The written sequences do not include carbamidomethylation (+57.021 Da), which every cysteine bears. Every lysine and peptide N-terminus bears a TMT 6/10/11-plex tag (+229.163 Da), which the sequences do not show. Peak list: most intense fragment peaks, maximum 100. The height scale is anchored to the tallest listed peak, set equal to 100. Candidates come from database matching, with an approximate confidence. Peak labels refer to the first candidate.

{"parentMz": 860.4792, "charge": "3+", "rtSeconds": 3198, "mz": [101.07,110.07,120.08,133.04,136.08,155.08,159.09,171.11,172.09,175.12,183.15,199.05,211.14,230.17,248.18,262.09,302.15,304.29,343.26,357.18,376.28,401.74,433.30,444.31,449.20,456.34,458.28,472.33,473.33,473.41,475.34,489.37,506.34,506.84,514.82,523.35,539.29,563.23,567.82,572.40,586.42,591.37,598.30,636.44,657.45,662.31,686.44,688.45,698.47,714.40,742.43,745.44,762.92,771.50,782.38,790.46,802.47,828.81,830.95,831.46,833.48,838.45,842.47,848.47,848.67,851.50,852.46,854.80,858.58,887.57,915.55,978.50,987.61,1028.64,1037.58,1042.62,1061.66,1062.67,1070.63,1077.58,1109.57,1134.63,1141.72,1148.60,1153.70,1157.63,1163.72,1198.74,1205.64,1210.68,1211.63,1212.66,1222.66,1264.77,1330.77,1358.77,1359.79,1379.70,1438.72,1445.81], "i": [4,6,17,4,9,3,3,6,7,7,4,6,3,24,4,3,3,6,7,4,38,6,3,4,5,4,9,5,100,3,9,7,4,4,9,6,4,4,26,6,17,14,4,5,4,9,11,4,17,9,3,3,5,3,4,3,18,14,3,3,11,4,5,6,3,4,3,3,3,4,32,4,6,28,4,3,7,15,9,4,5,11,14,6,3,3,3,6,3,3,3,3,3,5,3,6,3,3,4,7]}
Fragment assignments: 376.28 y1 +K; 473.33 y2 +P; 572.40 y3 +V; 686.44 y4 +N; 833.48 y5 +M[+15.9949]; 1037.58 y7 +GF; 1134.63 y8 +P; 567.82 y8^2; 1438.72 y11 +GCS; 343.26 b1 +L; 444.31 b2 +T; 591.37 b3 +F; 745.44 b5 +PG; 802.47 b6 +G; 915.55 b7 +L; 1028.64 b8 +L; 1141.72 b9 +I; 1198.74 b10 +G; 1358.77 b11 +C; 1445.81 b12 +S; 1070.63 y8-CH4SO; 854.80 parent-NH3^3; 155.08 int PG; 171.11 int GL; 262.09 int M[+15.9949]N; 302.15 int FPG; 120.08 imm. F; 133.04 imm. C(cam); 230.17 cleaved tag
Best candidate: LTFPGGLLIGCSPGFM[+15.9949]NVPK, confident, 99%
PTMs: oxidation on M16 | Chemical formula: C113[13C]8H193N25[15N]2O30S2 | Matched intensity: 53% | Backbone bonds with an ion: 17 of 19 | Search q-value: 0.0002 | Observed mass: 2578.416 Da | Order not fixed by the main ion series: P4-G5, G14-F15

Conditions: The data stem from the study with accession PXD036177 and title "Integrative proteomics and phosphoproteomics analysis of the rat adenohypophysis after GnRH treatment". Sampled organism(s): Rattus norvegicus. Conditions of this sample: material: adenohypophysis; multiplexed conditions: negative control and GnRH (gonadorelin) treated. The protease used was trypsin. Mass spectrometer: Q Exactive HF. Fragmentation method: HCD.